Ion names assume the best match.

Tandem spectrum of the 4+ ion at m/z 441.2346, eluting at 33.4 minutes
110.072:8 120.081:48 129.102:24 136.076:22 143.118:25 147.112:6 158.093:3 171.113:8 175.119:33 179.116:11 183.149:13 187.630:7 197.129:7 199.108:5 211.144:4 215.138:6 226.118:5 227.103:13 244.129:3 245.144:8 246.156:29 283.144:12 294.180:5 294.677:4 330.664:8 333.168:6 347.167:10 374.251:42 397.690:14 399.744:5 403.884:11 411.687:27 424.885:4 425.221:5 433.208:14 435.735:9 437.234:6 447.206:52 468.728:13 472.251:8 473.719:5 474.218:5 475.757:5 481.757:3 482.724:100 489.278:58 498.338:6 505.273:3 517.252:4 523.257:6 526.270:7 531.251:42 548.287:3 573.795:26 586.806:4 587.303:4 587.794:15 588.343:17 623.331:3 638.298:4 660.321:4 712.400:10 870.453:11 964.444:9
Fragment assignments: 489.278 (y4); 374.251 (y3); 175.119 (y1); 246.156 (y2); 143.118 (a2); 588.343 (y5); 179.116 (y3-NH3 2+); 964.444 (b10); 171.113 (b2); 245.144 (y4 2+); 472.251 (y4-NH3); 187.630 (y3 2+); 399.744 (y7 2+); 294.677 (y5 2+); 158.093 (y1-NH3)
Likeliest peptide: IGSGLVQEAAPLVDKAR and a calcium ion in place of two protons (+37.947 Da), position not fixed by the fragments [0.40]; alternatively something unlisted [0.60]

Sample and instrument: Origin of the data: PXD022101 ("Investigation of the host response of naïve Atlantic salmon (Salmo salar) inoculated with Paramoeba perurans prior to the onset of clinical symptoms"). The sample was obtained from Salmo salar. Sample conditions: material: blood serum. The enzyme used for digestion was trypsin. Fragmentation by HCD; spectra measured on Q Exactive.